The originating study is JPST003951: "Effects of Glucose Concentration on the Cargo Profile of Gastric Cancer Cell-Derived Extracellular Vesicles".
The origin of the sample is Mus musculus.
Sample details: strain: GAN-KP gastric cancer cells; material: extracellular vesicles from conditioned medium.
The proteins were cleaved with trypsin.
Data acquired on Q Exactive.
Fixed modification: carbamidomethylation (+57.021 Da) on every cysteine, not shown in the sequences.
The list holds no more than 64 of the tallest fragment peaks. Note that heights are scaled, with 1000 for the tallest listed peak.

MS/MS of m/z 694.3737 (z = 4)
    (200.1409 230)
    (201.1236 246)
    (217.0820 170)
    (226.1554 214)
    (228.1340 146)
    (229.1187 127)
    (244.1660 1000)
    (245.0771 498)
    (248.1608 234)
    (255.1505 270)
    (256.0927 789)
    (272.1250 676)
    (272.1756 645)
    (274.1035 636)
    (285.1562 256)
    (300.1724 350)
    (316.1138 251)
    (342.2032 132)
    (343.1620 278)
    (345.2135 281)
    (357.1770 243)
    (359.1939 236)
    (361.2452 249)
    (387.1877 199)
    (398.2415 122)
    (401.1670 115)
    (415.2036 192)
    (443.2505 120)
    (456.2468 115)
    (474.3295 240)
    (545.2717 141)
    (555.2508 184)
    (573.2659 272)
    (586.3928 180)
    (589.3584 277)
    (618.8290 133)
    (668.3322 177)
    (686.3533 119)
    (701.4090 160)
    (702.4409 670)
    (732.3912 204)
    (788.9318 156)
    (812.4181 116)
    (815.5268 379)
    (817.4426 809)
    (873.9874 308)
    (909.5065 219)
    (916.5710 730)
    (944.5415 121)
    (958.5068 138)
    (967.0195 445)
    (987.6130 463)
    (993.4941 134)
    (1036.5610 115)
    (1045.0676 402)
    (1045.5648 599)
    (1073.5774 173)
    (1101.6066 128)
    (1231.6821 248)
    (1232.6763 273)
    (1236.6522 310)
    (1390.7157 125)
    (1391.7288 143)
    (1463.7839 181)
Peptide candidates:
1. GTDLWLGVDALGLNIYEKDDKLTPK, probability 0.99
Modified residues: none | Elemental formula: C126H200N30O40 | Precursor mass error: +4.3 ppm | Backbone bonds with an ion: 16 of 24 | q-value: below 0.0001 | From protein: Ezrin (Ezr, P26040) | Location: 213-237 | Measured neutral mass: 2773.466 Da
Labelled peaks:
int. LN-28	200.1409
int. DL-28	201.1236
int. TD	217.0820
y(2)-18	226.1554
int. LN	228.1340
int. DL	229.1187
y(2)	244.1660
b(3)-18	256.0927
int. GVD	272.1250
int. LW-28	272.1756
b(3)	274.1035
int. GLN	285.1562
int. LW	300.1724
y(6)-18^2	342.2032
int. GVDA	343.1620
y(3)	345.2135
int. DALG	357.1770
a(4)	359.1939
b(4)	387.1877
int. LGLN	398.2415
a(5)	545.2717
b(5)-18	555.2508
b(5)	573.2659
y(5)	586.3928
y(10)^2	618.8290
b(6)-18	668.3322
b(6)	686.3533
y(12)^2	732.3912
y(13)^2	788.9318
y(14)^2	817.4426
y(15)^2	873.9874
y(16)^2	909.5065
y(8)	944.5415
y(17)-17^2	958.5068
y(17)^2	967.0195
y(19)-17^2	1036.5610
y(19)^2	1045.0676
y(19)^2 iso1	1045.5648
y(9)	1073.5774
y(20)^2	1101.6066
y(10)	1236.6522
y(12)	1463.7839